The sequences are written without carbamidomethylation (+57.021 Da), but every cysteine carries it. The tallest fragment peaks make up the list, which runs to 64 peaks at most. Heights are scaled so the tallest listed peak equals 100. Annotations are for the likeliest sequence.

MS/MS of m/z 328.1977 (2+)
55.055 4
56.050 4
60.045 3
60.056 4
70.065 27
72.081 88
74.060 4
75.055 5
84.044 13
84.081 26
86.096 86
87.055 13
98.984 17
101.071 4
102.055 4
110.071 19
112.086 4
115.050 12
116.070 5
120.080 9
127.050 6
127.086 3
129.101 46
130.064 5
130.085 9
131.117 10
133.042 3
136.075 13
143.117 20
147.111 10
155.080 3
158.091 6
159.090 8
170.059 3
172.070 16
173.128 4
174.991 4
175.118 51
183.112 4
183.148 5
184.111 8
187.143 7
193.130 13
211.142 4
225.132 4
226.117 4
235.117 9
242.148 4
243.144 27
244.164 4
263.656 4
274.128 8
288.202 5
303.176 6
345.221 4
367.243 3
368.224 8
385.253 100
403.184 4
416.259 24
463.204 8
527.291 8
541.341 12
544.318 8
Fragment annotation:
| m/z | ion |
|---|---|
| 175.118 | y1 +R |
| 288.202 | y2 +L |
| 385.253 | y3 +P |
| 541.341 | y5 +GV |
| 115.050 | b2 +GG |
| 172.070 | b3 +G |
| 158.091 | y1-NH3 |
| 367.243 | y3-H2O |
| 368.224 | y3-NH3 |
| 87.055 | a2 |
| 183.148 | int PL-CO |
| 211.142 | int PL |
| 70.065 | P immonium |
| 72.081 | V immonium |
| 86.096 | L/I immonium |
| 112.086 | R-NH3 immonium |
Peptide: GGGVPLR
ID confidence: highly likely, 95%
Modified residues: none | Precursor error: -0.7 ppm | Share of listed intensity explained: 51% | Bonds covered: 5 of 6 | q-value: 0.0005 | Order not fixed by the main ion series: none

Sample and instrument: The analysed material came from Mus musculus. Sample details: treatment: proximity labeling with Lamp1 bait. The protein sample was treated with trypsin for digestion. Note that the data were acquired on Q Exactive with HCD fragmentation.